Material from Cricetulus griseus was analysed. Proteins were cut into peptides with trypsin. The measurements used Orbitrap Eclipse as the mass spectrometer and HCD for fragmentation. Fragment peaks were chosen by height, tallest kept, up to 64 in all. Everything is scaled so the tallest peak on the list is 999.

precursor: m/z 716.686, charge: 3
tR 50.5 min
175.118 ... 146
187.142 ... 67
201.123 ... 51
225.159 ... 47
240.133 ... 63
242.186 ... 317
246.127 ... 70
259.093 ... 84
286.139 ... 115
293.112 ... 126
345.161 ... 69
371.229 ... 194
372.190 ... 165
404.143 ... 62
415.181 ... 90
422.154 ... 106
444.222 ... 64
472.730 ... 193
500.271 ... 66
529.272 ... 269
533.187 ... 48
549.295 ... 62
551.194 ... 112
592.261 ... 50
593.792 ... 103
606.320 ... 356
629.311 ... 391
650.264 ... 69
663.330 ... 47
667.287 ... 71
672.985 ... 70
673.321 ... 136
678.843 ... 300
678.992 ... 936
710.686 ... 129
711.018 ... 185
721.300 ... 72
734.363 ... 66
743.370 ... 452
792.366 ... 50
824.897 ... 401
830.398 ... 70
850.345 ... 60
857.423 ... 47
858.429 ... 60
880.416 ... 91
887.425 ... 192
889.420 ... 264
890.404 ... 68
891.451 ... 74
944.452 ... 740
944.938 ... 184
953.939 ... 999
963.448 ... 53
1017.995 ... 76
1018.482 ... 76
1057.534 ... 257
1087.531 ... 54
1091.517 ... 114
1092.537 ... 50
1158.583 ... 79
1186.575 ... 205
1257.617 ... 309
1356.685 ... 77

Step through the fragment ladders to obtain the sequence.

At charge 3+, a precursor m/z of 716.686 gives a neutral mass of 2147.036 Da.

y fragments, read from the C-terminus, starting with one water and one proton (19.018):
y1 175.118: +156.100 = R
y ion 549.295: +374.177 = an open gap
y ion 606.320: +57.025 = G
y ion 743.370: +137.050 = H
y ion 830.398: +87.028 = S
y ion 887.425: +57.027 = G
y ion 944.452: +57.027 = G
y ion 1057.534: +113.082 = L/I
y ion 1186.575: +129.041 = E
y ion 1257.617: +71.042 = A
y ion 1356.685: +99.068 = V
Last y ion to whole peptide (MH+): 791.36 = an open gap

b fragments, read from the N-terminus, starting with one proton (1.007):
b2 242.186: +241.179 = maybe K + L/I; order not shown
b3 371.229: +129.043 = E
b4 500.271: +129.042 = E
b5 663.330: +163.059 = Y
b6 792.366: +129.036 = E
b7 891.451: +99.085 = V
b9 1091.517: +200.066 = maybe A + E; order not shown

Together the steps give (241.179 Da)EEYEVAELGGSHG(374.177 Da)R, with each open stretch written as its mass. Mass does not tell L from I, so L stands for either.

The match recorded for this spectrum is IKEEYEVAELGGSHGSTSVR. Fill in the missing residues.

IK weighs 241.179, for the gap of 241.179.
STSV weighs 374.180, for the gap of 374.177.
Whole peptide: calculated 2147.049 Da, measured 2147.036.

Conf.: confident, 99%
Explained peaks: 175.118 = y1 | 225.159 = b2-17 | 242.186 = b2 | 259.093 = int(EE) | 293.112 = int(EY) | 371.229 = b3 | 372.190 = y7^2 | 404.143 = int(EEY-18) | 422.154 = int(EEY) | 444.222 = y9^2 | 472.730 = y10^2 | 500.271 = b4 | 529.272 = y11^2 | 549.295 = y5 | 551.194 = int(EEYE) | 593.792 = y12^2 | 606.320 = y6 | 629.311 = y13^2 | 663.330 = b5 | 678.843 = y14^2 | 678.992 = y19^3 | 710.686 = precursor-18^3 | 711.018 = precursor-17^3 | 734.363 = y15-18^2 | 743.370 = y7 | 792.366 = b6 | 824.897 = y16^2 | 830.398 = y8 | 880.416 = y17-18^2 | 887.425 = y9 | 889.420 = y17^2 | 891.451 = b7 | 944.452 = y10 | 944.938 = y18-18^2 | 953.939 = y18^2 | 1017.995 = y19^2 | 1057.534 = y11 | 1091.517 = b9 | 1186.575 = y12 | 1257.617 = y13 | 1356.685 = y14